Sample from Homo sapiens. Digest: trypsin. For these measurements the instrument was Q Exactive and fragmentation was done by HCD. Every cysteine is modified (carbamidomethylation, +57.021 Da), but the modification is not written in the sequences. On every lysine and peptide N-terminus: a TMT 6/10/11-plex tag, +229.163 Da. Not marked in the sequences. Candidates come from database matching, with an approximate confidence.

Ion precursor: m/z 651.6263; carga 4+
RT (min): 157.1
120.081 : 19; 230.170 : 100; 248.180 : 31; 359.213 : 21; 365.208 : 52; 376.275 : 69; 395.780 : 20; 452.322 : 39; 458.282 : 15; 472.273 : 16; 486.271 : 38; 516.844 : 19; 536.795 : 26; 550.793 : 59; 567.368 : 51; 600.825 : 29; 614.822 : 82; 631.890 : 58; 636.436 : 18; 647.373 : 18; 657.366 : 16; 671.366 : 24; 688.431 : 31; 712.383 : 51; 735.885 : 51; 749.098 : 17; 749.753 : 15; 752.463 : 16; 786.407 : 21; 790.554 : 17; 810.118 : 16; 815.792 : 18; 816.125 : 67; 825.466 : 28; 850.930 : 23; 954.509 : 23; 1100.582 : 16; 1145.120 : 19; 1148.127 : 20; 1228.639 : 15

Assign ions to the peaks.
intact tag	230.170
b_1	359.213
b_4 2+	365.208
y_1	376.275
y_3 2+	395.780
y_4 2+	452.322
b_2	458.282
b_6 2+	486.271
y_5 2+	516.844
b_7 2+	550.793
y_6 2+	567.368
b_8 2+	614.822
y_7 2+	631.890
p-NH3 4+	647.373
b_9 2+	671.366
y_8 2+	688.431
b_4-NH3	712.383
b_10 2+	735.885
y_15 3+	749.098
y_9 2+	752.463
b_11 2+	786.407
y_3	790.554
b_5-NH3	825.466
b_12 2+	850.930
b_6-NH3	954.509
b_7	1100.582
b_8	1228.639

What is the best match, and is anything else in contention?
1. EVRDLEEQIETELGKK: 0.99

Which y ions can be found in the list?
y1, y3, y4, y5, y6, y7, y8, y9 and y15.

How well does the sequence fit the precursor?
The calculated m/z equals 651.6269; accordingly, the error equals -1.0 ppm.

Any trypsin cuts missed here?
The missed-cleavage count is 2, with no cut after R3 and K15.

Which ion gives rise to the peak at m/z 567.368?
Peak m/z 567.368 -> y_6 2+: the last 6 residues (TELGKK), charge 2+.